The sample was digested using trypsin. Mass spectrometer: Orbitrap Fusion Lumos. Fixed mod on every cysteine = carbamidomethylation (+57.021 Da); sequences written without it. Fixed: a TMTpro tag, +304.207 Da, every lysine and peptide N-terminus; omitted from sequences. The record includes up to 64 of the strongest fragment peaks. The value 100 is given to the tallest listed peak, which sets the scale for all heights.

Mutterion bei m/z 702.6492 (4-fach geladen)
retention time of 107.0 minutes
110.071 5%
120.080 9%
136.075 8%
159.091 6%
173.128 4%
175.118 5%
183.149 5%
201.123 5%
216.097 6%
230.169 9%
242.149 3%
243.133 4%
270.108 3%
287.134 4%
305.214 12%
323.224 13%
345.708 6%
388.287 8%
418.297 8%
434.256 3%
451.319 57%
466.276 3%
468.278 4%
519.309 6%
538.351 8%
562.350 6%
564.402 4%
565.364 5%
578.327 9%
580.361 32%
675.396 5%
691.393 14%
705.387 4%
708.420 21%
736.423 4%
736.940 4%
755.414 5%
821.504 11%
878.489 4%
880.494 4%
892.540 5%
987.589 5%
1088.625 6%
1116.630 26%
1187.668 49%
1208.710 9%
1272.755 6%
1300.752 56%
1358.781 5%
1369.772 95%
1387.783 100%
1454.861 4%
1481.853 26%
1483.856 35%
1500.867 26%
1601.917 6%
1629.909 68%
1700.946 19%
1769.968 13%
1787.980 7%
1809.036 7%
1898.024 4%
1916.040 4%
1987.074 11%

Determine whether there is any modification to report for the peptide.
No.

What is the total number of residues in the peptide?
Its length is 20 residues.

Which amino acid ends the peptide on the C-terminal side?
Residue: lysine (K).

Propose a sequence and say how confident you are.
RLEGQVEALSLEASQALQEK, probability 99%

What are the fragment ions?
1387.78 b10, 1369.77 b10-H2O, 1629.91 b12, 451.32 y1, 1300.75 b9, 1187.67 b8, 580.36 y2, 1116.63 b7, 1500.87 b11, 708.42 y3, 1700.95 b13, 691.39 y3-NH3, 1769.97 b14-H2O, 305.21 cleaved tag, 1987.07 b16, 821.50 y4, 1787.98 b14, 345.71 y3-H2O++, 216.10 SQ internal, 1272.76 a9, 562.35 y2-H2O, 1601.92 a12, 892.54 y5, 987.59 b6, 201.12 LS internal, 287.13 ASQ internal, 1916.04 b15, 1898.02 b15-H2O, 243.13 LE internal, 173.13 LS-CO internal, 242.15 LQ internal

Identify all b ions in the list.
b6, b7, b8, b9, b10, b11, b12, b13, b14, b15 and b16.

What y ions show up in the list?
y1, y2, y3, y4 and y5.